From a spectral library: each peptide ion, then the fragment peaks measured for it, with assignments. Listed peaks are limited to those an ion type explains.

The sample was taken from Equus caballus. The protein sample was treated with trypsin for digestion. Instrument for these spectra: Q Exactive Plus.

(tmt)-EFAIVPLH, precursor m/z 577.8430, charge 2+
102.055,24 = E immonium
110.071,585 = H immonium
120.081,66 = F immonium
156.077,999 = y1
183.149,47 = PL-CO internal
211.144,17 = PL internal
230.170,161 = cleaved tag
251.150,16 = y2-H2O
269.160,75 = y2
331.218,40 = a1
348.202,14 = y3-H2O
359.212,119 = b1
366.213,105 = y3
478.285,42 = a2
506.279,141 = b2
549.321,47 = a3
662.407,70 = a4
690.401,441 = b4
761.476,26 = a5
789.470,247 = b5
886.514,12 = b6
999.615,18 = b7
Probability correct: 0.98

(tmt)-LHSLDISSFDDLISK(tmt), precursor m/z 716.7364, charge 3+
110.071,234 = H immonium
120.081,474 = F immonium
173.128,61 = SL-CO internal
201.123,135 = SL internal
207.112,96 = SF-CO internal
229.118,71 = LD internal
230.170,565 = cleaved tag
235.107,83 = SF internal
240.661,64 = b2 2+
263.100,43 = FD internal
275.169,35 = b3-H2O 2+
284.176,122 = b3 2+
315.258,67 = a1
340.718,73 = b4 2+
343.253,91 = b1
376.275,364 = y1
378.128,99 = FDD internal
389.227,89 = b5-H2O 2+
398.231,897 = b5 2+
454.772,82 = b6 2+
463.307,999 = y2
480.309,112 = b2
489.286,197 = b7-H2O 2+
498.287,106 = b7 2+
532.798,132 = b8-H2O 2+
539.339,67 = a3
549.330,35 = b3-H2O
567.339,92 = b3
576.391,414 = y3
672.840,49 = b10 2+
680.424,77 = b4
689.471,95 = y4
730.360,188 = b11 2+
795.451,412 = b5
804.495,86 = y5
901.496,40 = y6-H2O
908.536,181 = b6
919.514,84 = y6
977.542,51 = b7-H2O
995.558,46 = b7
1459.702,44 = b11
Probability correct: 0.99

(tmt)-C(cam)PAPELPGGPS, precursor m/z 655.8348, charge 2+
102.055,32 = E immonium
133.043,73 = C(cam) immonium
141.102,26 = PA-CO internal
155.081,428 = PG internal
169.097,45 = PA internal
185.092,62 = y2-H2O
199.108,57 = PE-CO internal
203.102,999 = y2
211.144,18 = LP internal
212.103,328 = PGG internal
227.102,141 = PE internal
230.170,641 = cleaved tag
242.113,139 = y3-H2O
260.124,303 = y3
266.150,21 = PAP internal
299.135,55 = y4-H2O
309.155,63 = PGGP internal
317.145,106 = y4
340.187,53 = PEL internal
362.205,183 = a1
390.200,611 = b1
395.192,51 = PAPE internal
396.189,78 = y5-H2O
414.198,640 = y5
487.253,63 = b2
508.274,18 = PAPEL internal
527.282,22 = y6
530.294,134 = a3
558.290,435 = b3
756.390,193 = a5
784.385,691 = b5
869.474,179 = a6
897.469,342 = b6
1051.540,44 = b8
1080.563,18 = a9
1108.567,68 = b9
Probability correct: 0.99

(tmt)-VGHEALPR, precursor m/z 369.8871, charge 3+
102.055,161 = E immonium
110.071,999 = H immonium
112.087,36 = R-NH3 immonium
158.092,60 = y1-NH3
167.092,39 = GH-CO internal
173.091,19 = EA-CO internal
175.119,184 = y1
195.088,25 = GH internal
201.086,34 = EA internal
230.170,182 = cleaved tag
255.144,276 = y2-NH3
262.163,168 = b3 2+
272.171,197 = y2
301.243,99 = a1
326.684,122 = b4 2+
329.238,133 = b1
358.265,37 = a2
361.700,22 = y6 2+
362.202,69 = b5 2+
363.883,25 = precursor-H2O 3+
368.228,15 = y3-NH3
385.255,97 = y3
386.259,584 = b2
390.211,10 = y7 2+
456.292,244 = y4
495.323,73 = a3
523.318,121 = b3
567.324,46 = y5-H2O
585.334,155 = y5
652.358,13 = b4
Probability correct: 0.99